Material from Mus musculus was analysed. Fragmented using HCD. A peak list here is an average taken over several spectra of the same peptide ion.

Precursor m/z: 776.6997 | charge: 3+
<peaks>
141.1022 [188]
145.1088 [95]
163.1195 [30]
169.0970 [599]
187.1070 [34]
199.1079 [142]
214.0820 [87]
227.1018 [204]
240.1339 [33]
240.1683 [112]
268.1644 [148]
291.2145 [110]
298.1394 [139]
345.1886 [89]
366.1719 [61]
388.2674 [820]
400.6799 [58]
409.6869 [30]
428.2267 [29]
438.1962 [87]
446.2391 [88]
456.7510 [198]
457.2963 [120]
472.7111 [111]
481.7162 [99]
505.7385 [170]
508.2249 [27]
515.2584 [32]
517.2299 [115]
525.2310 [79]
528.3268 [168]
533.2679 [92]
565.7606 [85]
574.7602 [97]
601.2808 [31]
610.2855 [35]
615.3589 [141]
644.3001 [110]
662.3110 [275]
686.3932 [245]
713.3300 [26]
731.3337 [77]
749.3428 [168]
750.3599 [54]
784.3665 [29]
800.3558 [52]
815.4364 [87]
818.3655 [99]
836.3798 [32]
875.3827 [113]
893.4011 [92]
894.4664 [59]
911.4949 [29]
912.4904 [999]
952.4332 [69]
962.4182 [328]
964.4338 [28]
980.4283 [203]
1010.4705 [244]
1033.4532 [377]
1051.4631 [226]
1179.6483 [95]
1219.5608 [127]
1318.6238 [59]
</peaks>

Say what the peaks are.
291.2145 y(1), 388.2674 y(2), 713.3300 y(5), 784.3665 y(6), 1010.4705 y(8), 505.7385 y(8)(2+), 345.1886 b(2), 446.2391 b(3), 533.2679 b(4), 662.3110 b(5), 749.3428 b(6), 836.3798 b(7), 893.4011 b(8), 980.4283 b(9), 1051.4631 b(10), 1219.5608 b(12), 1318.6238 b(13), 528.3268 y(4)-H3PO4, 615.3589 y(5)-H3PO4, 686.3932 y(6)-H3PO4, 815.4364 y(7)-H3PO4, 912.4904 y(8)-H3PO4, 456.7510 y(8)-H3PO4(2+), 1179.6483 y(11)-H3PO4, 428.2267 b(3)-H2O, 515.2584 b(4)-H2O, 644.3001 b(5)-H2O, 731.3337 b(6)-H2O, 818.3655 b(7)-H2O, 875.3827 b(8)-H2O, 962.4182 b(9)-H2O, 1033.4532 b(10)-H2O, 952.4332 a(9), 141.1022 int. AP-CO, 169.0970 int. AP, 199.1079 int. PE-CO, 227.1018 int. PE, 240.1339 int. APA, 268.1644 int. PAV, 298.1394 int. PEA, 145.1088 intact tag

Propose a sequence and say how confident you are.
[iTRAQ4plex]-AETSESSGSAPAVPEASAS[Phospho]PK[iTRAQ4plex] (0.99)

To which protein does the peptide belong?
Methyl-CpG-binding protein 2 (Mecp2, Q9Z2D6), residues 62 to 82.

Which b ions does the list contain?
b2, b3, b4, b5, b6, b7, b8, b9, b10, b12 and b13.